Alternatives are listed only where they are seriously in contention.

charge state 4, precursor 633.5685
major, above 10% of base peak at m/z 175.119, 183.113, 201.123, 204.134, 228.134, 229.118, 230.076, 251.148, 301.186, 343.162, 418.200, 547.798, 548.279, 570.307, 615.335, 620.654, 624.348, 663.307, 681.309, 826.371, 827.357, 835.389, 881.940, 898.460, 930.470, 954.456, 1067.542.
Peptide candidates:
1) INDLTDPNM[Oxidation]LAHLLKYDSTQGR: strong
Modifications: oxidation on M9; Formula: C108H175N31O37S; Error: -1.5 ppm; Share of listed intensity explained: 58%; Bond coverage: 10 of 21; Protein: Glyceraldehyde-3-phosphate dehydrogenase (gapC, Q8DVV3); Species: Streptococcus mutans; Precursor neutral mass: 2530.245 Da
Fragment matches:
y1	175.119
int DL-CO	201.123
b2	228.134
int DL	229.118
int ND	230.076
int HL	251.148
b3	343.162
y5	548.279
y16+++	620.654
y6	663.307
y7	826.371
y15++	881.940
y16++	930.470
y8	954.456
y9	1067.542

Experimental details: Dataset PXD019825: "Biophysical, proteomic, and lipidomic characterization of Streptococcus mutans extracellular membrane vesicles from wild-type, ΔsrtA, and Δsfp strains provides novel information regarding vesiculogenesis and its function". Organism: Streptococcus mutans serotype C. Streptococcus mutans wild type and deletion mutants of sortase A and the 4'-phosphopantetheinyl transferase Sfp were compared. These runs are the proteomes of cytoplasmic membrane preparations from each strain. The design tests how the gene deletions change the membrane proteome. Sample conditions: material: cytoplasmic membrane; medium: Terleckyj defined medium; genotype: srtA deletion. Digested with trypsin. Source instrument: Q Exactive HF.